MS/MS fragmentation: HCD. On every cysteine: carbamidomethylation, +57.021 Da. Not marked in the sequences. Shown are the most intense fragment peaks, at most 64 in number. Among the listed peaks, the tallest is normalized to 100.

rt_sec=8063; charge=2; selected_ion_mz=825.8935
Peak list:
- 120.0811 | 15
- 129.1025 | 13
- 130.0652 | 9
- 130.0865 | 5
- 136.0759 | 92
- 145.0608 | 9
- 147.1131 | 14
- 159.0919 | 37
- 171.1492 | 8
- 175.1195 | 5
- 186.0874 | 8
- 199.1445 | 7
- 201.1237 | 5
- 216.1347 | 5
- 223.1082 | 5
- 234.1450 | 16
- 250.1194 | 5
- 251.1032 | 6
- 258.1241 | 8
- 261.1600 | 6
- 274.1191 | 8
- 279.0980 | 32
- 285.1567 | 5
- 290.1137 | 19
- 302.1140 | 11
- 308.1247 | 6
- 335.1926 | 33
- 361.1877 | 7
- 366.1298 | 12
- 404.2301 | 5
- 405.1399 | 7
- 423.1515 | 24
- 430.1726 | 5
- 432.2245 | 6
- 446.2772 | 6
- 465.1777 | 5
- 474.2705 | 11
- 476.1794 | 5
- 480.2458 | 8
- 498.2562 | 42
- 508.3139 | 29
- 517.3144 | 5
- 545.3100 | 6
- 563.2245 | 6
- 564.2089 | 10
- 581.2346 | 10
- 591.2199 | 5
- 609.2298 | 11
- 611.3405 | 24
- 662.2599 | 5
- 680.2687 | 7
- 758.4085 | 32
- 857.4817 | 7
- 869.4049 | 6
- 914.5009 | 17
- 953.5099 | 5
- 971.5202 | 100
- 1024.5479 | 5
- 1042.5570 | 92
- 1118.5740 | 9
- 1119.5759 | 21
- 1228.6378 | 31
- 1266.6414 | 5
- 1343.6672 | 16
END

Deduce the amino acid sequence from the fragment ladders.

For precursor m/z 825.8935 and charge 2+: neutral mass 1649.772 Da.

y series read C-terminus first; origin at water plus a proton (19.018):
y1 147.1131: +128.0953 = K
y2 234.1450: +87.0319 = S
y3 335.1926: +101.0476 = T
y4 498.2562: +163.0636 = Y
y5 611.3405: +113.0843 = L/I
y6 758.4085: +147.0680 = F
y7 857.4817: +99.0732 = V
y8 914.5009: +57.0192 = G
y9 971.5202: +57.0193 = G
y10 1042.5570: +71.0368 = A
y11 1228.6378: +186.0808 = W
y12 1343.6672: +115.0294 = D
What remains between the final y ion and the whole peptide (MH+)? 307.11 = maybe C(+57.02) + F; order not shown

The b-ion series, read from the N-terminus, with a start of 1.007 (one proton):
b2 145.0608: +144.0535 = maybe G + S; order not shown
b3 308.1247: +163.0639 = Y
b4 423.1515: +115.0268 = D
b5 609.2298: +186.0783 = W
b6 680.2687: +71.0389 = A

The steps fix [144.0535]YDWAGGVFLYTSK, where a mass stands for residues that they leave open. L = Leu or Ile.

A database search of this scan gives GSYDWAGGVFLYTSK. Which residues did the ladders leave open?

- GS: calculated 144.053, observed 144.0535
Peptide mass: 1649.773 Da (calculated).

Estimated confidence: 0.99
Assigned peaks:
120.0811: immonium F
129.1025: y1-H2O
130.0865: y1-NH3
136.0759: immonium Y
145.0608: b2
147.1131: y1
159.0919: immonium W
186.0874: internal-AGG
216.1347: y2-H2O
223.1082: internal-SY-CO
234.1450: y2
251.1032: internal-SY
258.1241: internal-WA
261.1600: internal-FL
274.1191: internal-DW-CO
279.0980: internal-YD
285.1567: internal-AGGV
290.1137: b3-H2O
302.1140: internal-DW
308.1247: b3
335.1926: y3
361.1877: internal-GGVF
366.1298: internal-SYD
405.1399: b4-H2O
423.1515: b4
430.1726: internal-DWAG
465.1777: internal-YDW
480.2458: y4-H2O
498.2562: y4
581.2346: a5
591.2199: b5-H2O
609.2298: b5
611.3405: y5
662.2599: b6-H2O
680.2687: b6
758.4085: y6
857.4817: y7
914.5009: y8
953.5099: y9-H2O
971.5202: y9
1024.5479: y10-H2O
1042.5570: y10
1228.6378: y11
1343.6672: y12